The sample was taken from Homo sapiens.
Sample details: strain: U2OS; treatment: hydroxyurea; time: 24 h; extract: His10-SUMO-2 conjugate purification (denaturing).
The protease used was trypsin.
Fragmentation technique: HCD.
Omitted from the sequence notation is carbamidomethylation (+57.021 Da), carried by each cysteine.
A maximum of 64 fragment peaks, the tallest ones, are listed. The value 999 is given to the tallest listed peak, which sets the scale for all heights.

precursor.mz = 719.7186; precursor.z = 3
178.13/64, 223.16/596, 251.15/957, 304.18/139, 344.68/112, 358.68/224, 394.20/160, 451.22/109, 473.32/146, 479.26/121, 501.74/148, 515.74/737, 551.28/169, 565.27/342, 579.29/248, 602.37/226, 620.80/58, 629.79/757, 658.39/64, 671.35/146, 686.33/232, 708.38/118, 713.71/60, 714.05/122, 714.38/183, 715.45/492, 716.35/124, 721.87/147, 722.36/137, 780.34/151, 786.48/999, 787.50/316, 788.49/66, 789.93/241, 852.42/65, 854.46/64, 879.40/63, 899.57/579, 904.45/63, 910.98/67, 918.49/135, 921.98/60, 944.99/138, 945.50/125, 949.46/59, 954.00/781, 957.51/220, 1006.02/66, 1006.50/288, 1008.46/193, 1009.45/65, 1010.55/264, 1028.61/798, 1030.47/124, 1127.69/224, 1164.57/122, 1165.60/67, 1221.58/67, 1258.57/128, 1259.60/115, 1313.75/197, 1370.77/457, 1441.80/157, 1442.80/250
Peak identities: y4 473.32; y5 +E 602.37; y6 +I 715.45; y7 +A 786.48; y8 +L 899.57; y9 +E 1028.61; y10 +V 1127.69; y12 +GE 1313.75; y13 +G 1370.77; y14 +A 1441.80; y15++ +H 789.93; y16++ +E 854.46; y17++ +Q 918.49; y18++ +A 954.00; y19++ +L 1010.55; b2 +HL 251.15; b5 +AQE 579.29; b6 +H 716.35; b6++ 358.68; b7++ +A 394.20; b9++ +GG 451.22; b10 +E 1030.47; b10++ 515.74; b11++ +V 565.27; b12 +E 1258.57; b12++ 629.79; b13++ +L 686.33; b14++ +A 721.87; b19++ 1006.02; y18-H2O++ 944.99; y18-NH3++ 945.50; b3-H2O 304.18; b12-H2O++ 620.80; a2 223.16; precursor-H2O+++ 713.71; precursor-NH3+++ 714.05; precursor-NH3+++ isotope 714.38; y14 isotope 1442.80
Top hit: HLAQEHAGGEVELAIERVAK
ID confidence: firm, 99%
Could also be: none
Modifications: none; Chemical formula: C93H153N29O30; Error: +0.1 ppm; Protein: Zinc finger protein 579 (ZNF579, Q8NAF0); Neutral mass: 2156.134 Da; Residues the ladder does not order: R17-A19